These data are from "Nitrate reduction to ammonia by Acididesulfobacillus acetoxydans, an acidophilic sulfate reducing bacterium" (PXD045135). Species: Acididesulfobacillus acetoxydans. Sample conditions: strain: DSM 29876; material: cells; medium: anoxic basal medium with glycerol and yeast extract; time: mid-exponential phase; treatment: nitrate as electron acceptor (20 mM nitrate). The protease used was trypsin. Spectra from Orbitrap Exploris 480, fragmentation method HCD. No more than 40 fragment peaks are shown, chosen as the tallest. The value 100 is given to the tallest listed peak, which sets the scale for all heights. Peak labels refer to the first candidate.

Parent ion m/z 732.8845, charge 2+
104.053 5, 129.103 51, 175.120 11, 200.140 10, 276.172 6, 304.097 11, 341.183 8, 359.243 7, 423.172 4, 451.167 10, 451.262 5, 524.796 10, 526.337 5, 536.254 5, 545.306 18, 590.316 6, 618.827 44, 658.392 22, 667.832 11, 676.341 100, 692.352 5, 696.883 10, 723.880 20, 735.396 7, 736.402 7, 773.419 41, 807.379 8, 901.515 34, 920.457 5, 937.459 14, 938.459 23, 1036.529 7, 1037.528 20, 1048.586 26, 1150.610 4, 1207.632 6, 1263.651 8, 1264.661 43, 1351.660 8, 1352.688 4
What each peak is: 175.120 y1 +R, 359.243 y3 +AL, 545.306 y5 +GE, 658.392 y6 +I, 773.419 y7 +D, 901.515 y8 +K, 451.262 y8++, 1048.586 y9 +F, 524.796 y9++, 590.316 y10++ +M, 618.827 y11++ +G, 676.341 y12++ +N(deam), 692.352 b6, 807.379 b7 +D, 920.457 b8 +I, 667.832 y12-NH3++, 723.880 parent-H2O++, 276.172 internal FK, 304.097 internal N(deam)GM, 451.167 internal N(deam)GMF, 104.053 imm M
Likeliest peptide: IN(deam)GMFKDIGEALR, 99%
Calculated mass: 1463.7443 Da
Precursor error: +7.0 ppm
Bond coverage: 10 of 12
Protein match: Dihydropteroate synthase, DHPS (DEACI_1300, A0A8S0XC08)
Location: 8-20
Measured neutral mass: 1463.754 Da
Stretches of unproven order: G9-E10, A11-L12